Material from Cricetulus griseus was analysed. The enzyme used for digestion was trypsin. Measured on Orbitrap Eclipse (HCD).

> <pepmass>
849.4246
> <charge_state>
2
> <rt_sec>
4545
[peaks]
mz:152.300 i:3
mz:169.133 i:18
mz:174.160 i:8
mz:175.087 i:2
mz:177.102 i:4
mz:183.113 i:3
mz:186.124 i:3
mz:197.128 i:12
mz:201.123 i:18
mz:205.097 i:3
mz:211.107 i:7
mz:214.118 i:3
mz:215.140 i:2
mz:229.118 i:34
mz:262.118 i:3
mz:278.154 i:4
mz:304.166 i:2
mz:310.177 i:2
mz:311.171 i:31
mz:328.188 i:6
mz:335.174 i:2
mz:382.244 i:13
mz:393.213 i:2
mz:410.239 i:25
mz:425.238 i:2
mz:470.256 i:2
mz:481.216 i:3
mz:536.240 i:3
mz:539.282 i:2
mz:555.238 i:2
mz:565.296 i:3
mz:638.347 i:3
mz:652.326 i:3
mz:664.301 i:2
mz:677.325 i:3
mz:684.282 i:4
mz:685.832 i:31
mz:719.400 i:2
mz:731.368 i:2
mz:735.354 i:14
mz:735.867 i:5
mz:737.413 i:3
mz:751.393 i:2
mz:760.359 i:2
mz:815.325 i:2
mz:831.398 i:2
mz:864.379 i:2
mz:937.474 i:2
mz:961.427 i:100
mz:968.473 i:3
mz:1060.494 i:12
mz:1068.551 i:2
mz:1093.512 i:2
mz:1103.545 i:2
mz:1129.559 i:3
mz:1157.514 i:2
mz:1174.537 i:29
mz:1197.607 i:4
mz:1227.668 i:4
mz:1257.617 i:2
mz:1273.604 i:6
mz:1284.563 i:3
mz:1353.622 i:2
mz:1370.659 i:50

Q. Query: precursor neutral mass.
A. Take the m/z, subtract 1.00728, multiply what remains by 2, and you get 1696.835 Da.

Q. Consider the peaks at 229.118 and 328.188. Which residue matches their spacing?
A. The observed gap, 99.070, agrees with the residue mass of valine (V), 99.068.

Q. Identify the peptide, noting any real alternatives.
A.
#1 EVVPVNVPEAQEEMK	99%

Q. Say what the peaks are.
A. {"internal VP-CO": 169.133, "internal VN-CO": 186.124, "internal VP": 197.128, "a2": 201.123, "b2-H2O": 211.107, "internal VN": 214.118, "b2": 229.118, "y2": 278.154, "b3-H2O": 310.177, "internal PVN": 311.171, "b3": 328.188, "internal VPVN": 410.239, "b4": 425.238, "y8++": 481.216, "y4": 536.240, "internal PEAQE": 555.238, "b6": 638.347, "y5": 664.301, "y12-NH3++": 677.325, "internal PEAQEE": 684.282, "y12++": 685.832, "b7-H2O": 719.400, "b7": 737.413, "y7": 864.379, "y8": 961.427, "y9": 1060.494, "y10-NH3": 1157.514, "y10": 1174.537, "y11": 1273.604, "y12-NH3": 1353.622, "y12": 1370.659}

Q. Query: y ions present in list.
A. y2, y4, y5, y7, y8, y9, y10, y11 and y12.

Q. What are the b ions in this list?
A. b2, b3, b4, b6 and b7.